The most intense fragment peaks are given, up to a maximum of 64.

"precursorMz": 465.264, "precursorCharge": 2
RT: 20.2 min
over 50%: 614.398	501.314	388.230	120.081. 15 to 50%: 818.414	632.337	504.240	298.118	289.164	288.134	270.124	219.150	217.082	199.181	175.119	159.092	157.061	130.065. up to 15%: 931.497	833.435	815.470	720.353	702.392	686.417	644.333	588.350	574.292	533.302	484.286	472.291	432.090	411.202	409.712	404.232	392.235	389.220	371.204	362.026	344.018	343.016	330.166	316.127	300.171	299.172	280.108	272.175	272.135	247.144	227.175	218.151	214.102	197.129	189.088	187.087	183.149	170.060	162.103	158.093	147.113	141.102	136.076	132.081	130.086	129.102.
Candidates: {"EWLIVNR": "99%"}
Modifications: none
Chemical formula: C43H68N12O11
Calculated monoisotopic mass: 928.5131 Da
Backbone bonds with an ion: 5 of 6
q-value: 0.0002
Protein match: Dedicator of cytokinesis protein 8 (Dock8, Q8C147)
Species: Mus musculus
Fragment assignments:
ion	m/z
y3	388.230
y4	501.314
y5	614.398
y1	175.119
W immonium	159.092
a2	288.134
b2-H2O	298.118
y2	289.164
y2-NH3	272.135
b3-H2O	411.202
b2	316.127
y3-NH3	371.204
y1-NH3	158.093
y4-NH3	484.286

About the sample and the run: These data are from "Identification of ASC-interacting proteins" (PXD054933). The sample derives from Mus musculus. Immunoprecipitation-mass spectrometry with an anti-ASC antibody was used to find proteins that interact with ASC during NLRP3 inflammasome stimulation. Wild-type and Asc knockout mouse bone marrow-derived macrophages were stimulated with LPS and ATP. The knockout IP serves as the background control. BMDMs primed with LPS (500 ng/mL, 4 h) then ATP (5 mM, 20 min); lysates immunoprecipitated with anti-ASC antibody; LC-MS/MS on Q Exactive HF. The sample: material: bone marrow-derived macrophages; genotype: wild type; treatment: LPS plus ATP; dose: LPS 500 ng/mL, ATP 5 mM; extract: anti-ASC immunoprecipitation. The proteins underwent trypsin digestion. Fragmentation: HCD; instrument: Q Exactive HF.